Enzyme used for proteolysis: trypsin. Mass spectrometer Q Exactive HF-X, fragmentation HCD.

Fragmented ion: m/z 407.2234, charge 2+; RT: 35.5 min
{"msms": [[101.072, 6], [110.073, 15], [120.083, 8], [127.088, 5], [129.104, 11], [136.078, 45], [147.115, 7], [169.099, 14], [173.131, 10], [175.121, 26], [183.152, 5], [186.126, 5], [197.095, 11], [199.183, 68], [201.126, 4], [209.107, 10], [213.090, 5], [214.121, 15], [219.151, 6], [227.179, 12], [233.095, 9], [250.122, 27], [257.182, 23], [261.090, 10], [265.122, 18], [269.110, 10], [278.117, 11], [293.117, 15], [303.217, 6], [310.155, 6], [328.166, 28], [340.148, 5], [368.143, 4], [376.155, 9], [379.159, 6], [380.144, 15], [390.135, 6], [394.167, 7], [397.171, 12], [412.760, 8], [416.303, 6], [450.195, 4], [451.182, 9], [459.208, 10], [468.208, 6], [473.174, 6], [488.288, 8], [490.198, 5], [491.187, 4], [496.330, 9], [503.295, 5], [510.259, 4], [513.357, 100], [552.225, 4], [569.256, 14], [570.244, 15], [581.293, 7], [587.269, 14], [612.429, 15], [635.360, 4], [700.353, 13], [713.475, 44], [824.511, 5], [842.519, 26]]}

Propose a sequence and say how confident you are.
{"LLQMHAT": "95%"}

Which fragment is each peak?
199.18 a2
328.17 y3
570.24 y5-NH3
110.07 Imm-H
569.26 y5-H2O
587.27 y5
700.35 y6
397.17 int QMH
227.18 b2
459.21 y4
310.16 y3-H2O
468.21 int QMHA
101.07 Imm-Q
340.15 int MHA
510.26 int LQMH

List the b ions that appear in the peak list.
b2.

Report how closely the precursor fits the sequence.
The calculated m/z equals 407.2180; accordingly, the error equals +13.2 ppm.

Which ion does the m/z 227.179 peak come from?
What appears at m/z 227.179 is b2, namely the first 2 residues (LL), charge 1+.